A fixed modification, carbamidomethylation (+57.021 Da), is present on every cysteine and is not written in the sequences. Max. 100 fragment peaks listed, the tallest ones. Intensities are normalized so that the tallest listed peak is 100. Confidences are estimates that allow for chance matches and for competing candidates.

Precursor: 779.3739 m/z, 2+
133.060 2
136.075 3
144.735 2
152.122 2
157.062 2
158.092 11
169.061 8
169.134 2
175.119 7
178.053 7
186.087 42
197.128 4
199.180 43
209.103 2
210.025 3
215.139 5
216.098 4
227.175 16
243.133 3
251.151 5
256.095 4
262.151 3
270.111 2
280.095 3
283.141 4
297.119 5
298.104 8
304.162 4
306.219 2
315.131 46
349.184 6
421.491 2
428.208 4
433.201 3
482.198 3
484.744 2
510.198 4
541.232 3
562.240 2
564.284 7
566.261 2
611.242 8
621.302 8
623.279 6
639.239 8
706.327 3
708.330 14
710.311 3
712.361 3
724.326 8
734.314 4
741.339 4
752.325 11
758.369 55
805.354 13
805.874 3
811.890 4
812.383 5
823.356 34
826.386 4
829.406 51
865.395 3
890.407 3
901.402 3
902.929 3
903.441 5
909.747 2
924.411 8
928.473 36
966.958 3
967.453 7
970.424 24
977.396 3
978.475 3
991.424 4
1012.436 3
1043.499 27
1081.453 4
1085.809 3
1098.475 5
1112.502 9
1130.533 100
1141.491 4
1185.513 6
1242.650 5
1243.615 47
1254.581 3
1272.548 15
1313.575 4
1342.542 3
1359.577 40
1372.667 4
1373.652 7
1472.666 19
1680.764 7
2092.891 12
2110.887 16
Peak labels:
m/z 158.092: a2
m/z 169.061: b2-NH3
m/z 169.134: int. PV-CO
m/z 175.119: y1
m/z 186.087: b2
m/z 197.128: int. PV
m/z 215.139: int. EI-CO
m/z 243.133: int. EI
m/z 297.119: b3-H2O
m/z 298.104: b3-NH3
m/z 304.162: y2
m/z 315.131: b3
m/z 428.208: b4
m/z 433.201: y3
m/z 562.240: y4
m/z 741.339: y6-NH3
m/z 758.369: y6
m/z 812.383: y7-NH3
m/z 829.406: y7
m/z 928.473: y8
m/z 1043.499: y9
m/z 1130.533: y10
m/z 1243.615: y11
m/z 1254.581: b12
m/z 1372.667: y12
Candidate sequences:
* NAEISDVAPVEET[+27.9949]R [very likely, 90%]
Monoisotopic mass: 1556.7318 Da; Error: +0.9 ppm; Matched intensity: 49%; Bond coverage: 11 of 13; Protein match: Guanine nucleotide-binding protein-like 3 (Gnl3, Q8CI11); Residues: 489-502; Taxon: Mus musculus; Precursor neutral mass: 1556.733 Da; Order not shown by the fragments: N1-A2, P9-V10

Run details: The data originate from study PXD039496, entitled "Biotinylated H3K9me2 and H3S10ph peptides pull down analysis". The sample is from Mus musculus. Sample conditions: strain: EGFP-SSC cell line; material: spermatogonial stem cell lysate; treatment: H3K9me2 peptide bait; time: 48 h differentiation co-culture; extract: biotin-streptavidin peptide pull-down, on-bead digest. Peptides were produced with trypsin as the protease. Spectrometer: Orbitrap Fusion Lumos. Fragments with a clear isotope pattern were recalculated as singly charged ions.